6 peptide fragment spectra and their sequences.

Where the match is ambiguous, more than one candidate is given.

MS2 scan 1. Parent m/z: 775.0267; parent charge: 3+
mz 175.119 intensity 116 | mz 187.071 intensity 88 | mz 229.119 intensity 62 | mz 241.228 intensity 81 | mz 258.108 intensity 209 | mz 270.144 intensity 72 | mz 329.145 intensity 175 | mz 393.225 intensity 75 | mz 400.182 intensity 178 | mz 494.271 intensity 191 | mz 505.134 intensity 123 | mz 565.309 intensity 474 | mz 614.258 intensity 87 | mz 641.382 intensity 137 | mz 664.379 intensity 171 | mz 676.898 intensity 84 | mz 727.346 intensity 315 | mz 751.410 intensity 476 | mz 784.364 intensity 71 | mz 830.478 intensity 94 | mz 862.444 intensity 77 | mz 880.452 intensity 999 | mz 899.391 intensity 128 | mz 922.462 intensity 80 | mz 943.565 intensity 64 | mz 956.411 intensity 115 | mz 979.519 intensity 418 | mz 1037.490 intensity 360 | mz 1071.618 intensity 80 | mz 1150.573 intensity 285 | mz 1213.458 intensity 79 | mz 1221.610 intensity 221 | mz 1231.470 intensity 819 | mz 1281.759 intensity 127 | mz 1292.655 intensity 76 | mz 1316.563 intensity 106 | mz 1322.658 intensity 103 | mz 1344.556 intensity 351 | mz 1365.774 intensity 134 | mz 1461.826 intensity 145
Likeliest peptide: THVM[Oxidation]EIGDGC[Carbamidomethyl]DLVESVATFAR (prob. 99%)
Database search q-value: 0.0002
Annotated peaks:
  175.119 y1
  393.225 y3
  494.271 y4
  565.309 y5
  664.379 y6
  751.410 y7
  880.452 y8
  979.519 y9
  614.258 b5
  727.346 b6
  784.364 b7
  899.391 b8
  956.411 b9
  1231.470 b11
  1344.556 b12
  862.444 y8-H2O
  1213.458 b11-H2O
  1316.563 a12
  229.119 internal-DL

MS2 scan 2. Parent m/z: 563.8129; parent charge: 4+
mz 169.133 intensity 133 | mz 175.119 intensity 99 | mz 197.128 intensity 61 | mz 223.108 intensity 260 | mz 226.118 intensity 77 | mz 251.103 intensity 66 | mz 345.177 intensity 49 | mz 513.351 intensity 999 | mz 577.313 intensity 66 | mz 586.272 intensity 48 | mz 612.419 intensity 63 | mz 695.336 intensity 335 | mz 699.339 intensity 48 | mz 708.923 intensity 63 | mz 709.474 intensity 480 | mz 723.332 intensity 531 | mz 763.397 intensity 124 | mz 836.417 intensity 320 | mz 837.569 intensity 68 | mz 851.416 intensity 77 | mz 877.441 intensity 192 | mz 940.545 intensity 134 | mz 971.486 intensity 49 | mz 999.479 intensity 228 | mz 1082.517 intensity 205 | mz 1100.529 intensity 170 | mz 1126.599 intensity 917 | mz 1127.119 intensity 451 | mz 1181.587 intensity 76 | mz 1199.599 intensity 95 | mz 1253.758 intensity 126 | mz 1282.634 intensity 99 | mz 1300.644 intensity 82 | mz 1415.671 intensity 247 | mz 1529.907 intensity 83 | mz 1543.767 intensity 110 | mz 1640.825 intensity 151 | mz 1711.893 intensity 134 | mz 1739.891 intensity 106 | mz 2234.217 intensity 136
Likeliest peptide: DRQWHLYTVTDKPVPIKR (prob. 99%)
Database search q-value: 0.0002
Annotated peaks:
  175.119 y1
  513.351 y4
  612.419 y5
  709.474 y6
  837.569 y7
  1253.758 y11
  1529.907 y13
  586.272 b4
  723.332 b5
  836.417 b6
  999.479 b7
  1100.529 b8
  1199.599 b9
  1300.644 b10
  1415.671 b11
  1543.767 b12
  1640.825 b13
  1739.891 b14
  1082.517 b8-H2O
  1181.587 b9-H2O
  1282.634 b10-H2O
  699.339 b11-H2O 2+
  695.336 a5
  971.486 a7
  1711.893 a14
  169.133 internal-PV-CO
  197.128 internal-PV
  345.177 internal-TDK

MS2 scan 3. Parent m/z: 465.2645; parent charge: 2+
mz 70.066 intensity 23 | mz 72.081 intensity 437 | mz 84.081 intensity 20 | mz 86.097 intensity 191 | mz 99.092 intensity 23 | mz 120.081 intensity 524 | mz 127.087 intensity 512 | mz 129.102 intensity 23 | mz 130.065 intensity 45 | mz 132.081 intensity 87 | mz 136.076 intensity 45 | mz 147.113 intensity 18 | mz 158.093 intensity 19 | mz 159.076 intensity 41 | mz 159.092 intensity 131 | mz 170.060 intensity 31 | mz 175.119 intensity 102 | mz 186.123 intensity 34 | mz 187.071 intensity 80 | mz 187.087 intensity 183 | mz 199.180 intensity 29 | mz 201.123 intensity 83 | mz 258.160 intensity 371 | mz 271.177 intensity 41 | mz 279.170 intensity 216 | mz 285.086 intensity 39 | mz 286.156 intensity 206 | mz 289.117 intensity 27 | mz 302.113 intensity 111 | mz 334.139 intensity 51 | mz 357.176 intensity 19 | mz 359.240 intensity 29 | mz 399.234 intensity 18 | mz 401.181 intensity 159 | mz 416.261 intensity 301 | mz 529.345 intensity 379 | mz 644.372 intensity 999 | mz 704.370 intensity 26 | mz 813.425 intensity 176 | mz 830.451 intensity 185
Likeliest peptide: VWDIGALR (prob. 99%)
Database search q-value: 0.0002
Annotated peaks:
  175.119 y1
  359.240 y3
  416.261 y4
  529.345 y5
  644.372 y6
  830.451 y7
  286.156 b2
  401.181 b3
  158.093 y1-NH3
  271.177 y2-NH3
  399.234 y4-NH3
  813.425 y7-NH3
  258.160 a2
  302.113 internal-WD
  357.176 internal-DIGA
  72.081 imm. V
  86.097 imm. L/I
  159.092 imm. W

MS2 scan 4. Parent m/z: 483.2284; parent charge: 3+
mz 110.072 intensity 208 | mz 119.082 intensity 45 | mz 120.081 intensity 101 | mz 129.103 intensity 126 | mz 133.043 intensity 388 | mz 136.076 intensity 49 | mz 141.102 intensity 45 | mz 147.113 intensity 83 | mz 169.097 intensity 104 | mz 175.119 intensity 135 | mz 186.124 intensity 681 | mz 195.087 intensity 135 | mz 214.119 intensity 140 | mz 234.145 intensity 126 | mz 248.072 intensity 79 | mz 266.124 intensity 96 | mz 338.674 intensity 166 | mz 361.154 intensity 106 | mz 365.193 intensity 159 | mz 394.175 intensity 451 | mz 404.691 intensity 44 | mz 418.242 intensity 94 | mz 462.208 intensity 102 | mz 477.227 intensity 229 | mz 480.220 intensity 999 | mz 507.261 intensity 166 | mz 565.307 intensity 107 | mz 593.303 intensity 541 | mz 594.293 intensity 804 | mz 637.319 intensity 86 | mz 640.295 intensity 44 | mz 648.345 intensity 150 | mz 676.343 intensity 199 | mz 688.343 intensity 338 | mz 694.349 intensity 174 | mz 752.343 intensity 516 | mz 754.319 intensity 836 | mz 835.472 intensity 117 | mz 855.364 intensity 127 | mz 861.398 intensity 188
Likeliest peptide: HGAVDLTC[Carbamidomethyl]SIC[Carbamidomethyl]SK (prob. 99%)
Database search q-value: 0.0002
Annotated peaks:
  147.113 y1
  234.145 y2
  394.175 y3
  507.261 y4
  594.293 y5
  754.319 y6
  855.364 y7
  195.087 b2
  266.124 b3
  365.193 b4
  480.220 b5
  593.303 b6
  694.349 b7
  129.103 y1-H2O
  462.208 b5-H2O
  676.343 b7-H2O
  338.674 b7-H2O 2+
  565.307 a6
  477.227 precursor-H2O 3+
  248.072 internal-C[Carbamidomethyl]S
  361.154 internal-C[Carbamidomethyl]SI
  110.072 imm. H
  133.043 imm. C(cam)

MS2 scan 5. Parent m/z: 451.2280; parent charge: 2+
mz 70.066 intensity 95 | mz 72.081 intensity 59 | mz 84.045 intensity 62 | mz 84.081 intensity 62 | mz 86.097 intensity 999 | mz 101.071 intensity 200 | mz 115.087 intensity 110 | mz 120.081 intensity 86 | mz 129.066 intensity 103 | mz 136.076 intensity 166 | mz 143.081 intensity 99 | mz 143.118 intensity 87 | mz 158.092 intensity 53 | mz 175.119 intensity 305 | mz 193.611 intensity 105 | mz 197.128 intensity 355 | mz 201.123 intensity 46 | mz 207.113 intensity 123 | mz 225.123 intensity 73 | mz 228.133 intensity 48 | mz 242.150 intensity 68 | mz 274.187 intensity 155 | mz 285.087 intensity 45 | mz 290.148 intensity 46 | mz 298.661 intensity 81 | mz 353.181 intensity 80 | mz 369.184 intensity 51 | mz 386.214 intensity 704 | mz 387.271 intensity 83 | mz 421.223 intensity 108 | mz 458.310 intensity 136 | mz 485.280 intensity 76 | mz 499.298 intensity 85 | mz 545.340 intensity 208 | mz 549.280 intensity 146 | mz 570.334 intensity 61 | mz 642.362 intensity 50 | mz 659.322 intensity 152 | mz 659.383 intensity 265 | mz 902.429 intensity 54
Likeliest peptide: [Gln->pyro-Glu]-QIQQM[Oxidation]VR (prob. 99%)
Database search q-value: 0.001
Annotated peaks:
  175.119 y1
  274.187 y2
  421.223 y3
  549.280 y4
  225.123 b2
  353.181 b3
  158.092 y1-NH3
  485.280 y4-CH4SO
  207.113 b2-H2O
  84.045 a1
  197.128 a2
  242.150 internal-IQ
  72.081 imm. V
  86.097 imm. L/I
  101.071 imm. Q

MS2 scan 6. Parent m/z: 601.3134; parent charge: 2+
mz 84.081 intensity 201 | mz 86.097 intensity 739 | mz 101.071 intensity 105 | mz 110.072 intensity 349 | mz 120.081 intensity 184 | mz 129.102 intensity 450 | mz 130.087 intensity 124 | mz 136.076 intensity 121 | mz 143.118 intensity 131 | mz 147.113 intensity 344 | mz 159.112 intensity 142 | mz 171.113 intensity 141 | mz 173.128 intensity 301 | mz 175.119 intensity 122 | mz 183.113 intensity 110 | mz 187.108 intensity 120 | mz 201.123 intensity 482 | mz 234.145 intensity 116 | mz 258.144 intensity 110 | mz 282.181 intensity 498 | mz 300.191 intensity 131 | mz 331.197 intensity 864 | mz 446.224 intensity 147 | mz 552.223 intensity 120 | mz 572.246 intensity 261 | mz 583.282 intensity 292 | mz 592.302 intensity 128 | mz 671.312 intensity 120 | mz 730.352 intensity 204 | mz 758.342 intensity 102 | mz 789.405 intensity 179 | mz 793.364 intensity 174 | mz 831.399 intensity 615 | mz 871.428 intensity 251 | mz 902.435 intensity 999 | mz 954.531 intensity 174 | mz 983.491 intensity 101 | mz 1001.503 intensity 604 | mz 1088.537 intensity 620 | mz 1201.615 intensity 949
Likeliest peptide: LSVATFHDPSK (prob. 99%)
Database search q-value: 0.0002
Annotated peaks:
  147.113 y1
  234.145 y2
  331.197 y3
  446.224 y4
  583.282 y5
  730.352 y6
  831.399 y7
  902.435 y8
  1001.503 y9
  1088.537 y10
  201.123 b2
  300.191 b3
  871.428 b8
  129.102 y1-H2O
  130.087 y1-NH3
  983.491 y9-H2O
  183.113 b2-H2O
  282.181 b3-H2O
  173.128 a2
  592.302 precursor-H2O 2+
  1201.615 precursor
  143.118 internal-VA-CO
  159.112 internal-SV-CO
  171.113 internal-VA
  187.108 internal-SV
  258.144 internal-SVA
  84.081 imm. K-NH3
  86.097 imm. L/I
  110.072 imm. H
  120.081 imm. F

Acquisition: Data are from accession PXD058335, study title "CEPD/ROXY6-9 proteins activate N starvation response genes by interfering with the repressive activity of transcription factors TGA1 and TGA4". The sample material stems from Arabidopsis thaliana. Proteins were subjected to digestion with trypsin. Spectrometer: Q Exactive HF. Where isotope peaks gave a fragment's charge, it was converted to its singly charged m/z.